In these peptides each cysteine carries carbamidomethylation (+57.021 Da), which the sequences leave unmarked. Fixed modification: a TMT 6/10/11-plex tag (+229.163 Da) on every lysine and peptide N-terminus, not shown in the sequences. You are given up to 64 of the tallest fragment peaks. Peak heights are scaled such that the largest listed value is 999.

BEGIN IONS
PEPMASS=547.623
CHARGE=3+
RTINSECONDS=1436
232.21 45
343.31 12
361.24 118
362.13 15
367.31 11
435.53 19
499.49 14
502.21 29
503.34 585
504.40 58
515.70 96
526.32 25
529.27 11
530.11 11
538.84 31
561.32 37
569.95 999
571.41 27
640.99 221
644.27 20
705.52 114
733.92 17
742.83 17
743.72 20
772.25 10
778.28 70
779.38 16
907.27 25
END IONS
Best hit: SADPIRQPADEGR [secure]
Mods: only the fixed ones | Molecular formula: C65[13C]4H114N21[15N]O24 | Cleavages seen: 3 of 12 | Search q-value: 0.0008 | From protein: Thrombospondin type-1 domain-containing protein 7A (THSD7A, Q9UPZ6) | Species: Homo sapiens | Neutral mass: 1639.847 Da | Residues the ladder does not order: S1-D3, P4-D10, G12-R13
Interpreted peaks:
m/z 569.95: y(10)++
m/z 503.34: b(3)
m/z 640.99: b(10)++
m/z 361.24: y(3)
m/z 705.52: b(11)++
m/z 504.40: b(3) isotope
m/z 232.21: y(2)
m/z 538.84: b(8)-H2O++
m/z 362.13: y(3) isotope

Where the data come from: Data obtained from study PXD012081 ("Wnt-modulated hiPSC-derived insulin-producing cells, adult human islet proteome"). The sample was obtained from Homo sapiens. Sample conditions: run type: fraction series; material: hiPSC-derived pancreatic endocrine cells and adult pancreatic islets (mixed in TMT pool); extract: basic pH reversed-phase peptide fraction. Digestion protease: trypsin. Fragmentation: CID; instrument: Orbitrap Fusion. Fragments were measured at unit resolution, so match them within 0.5 m/z.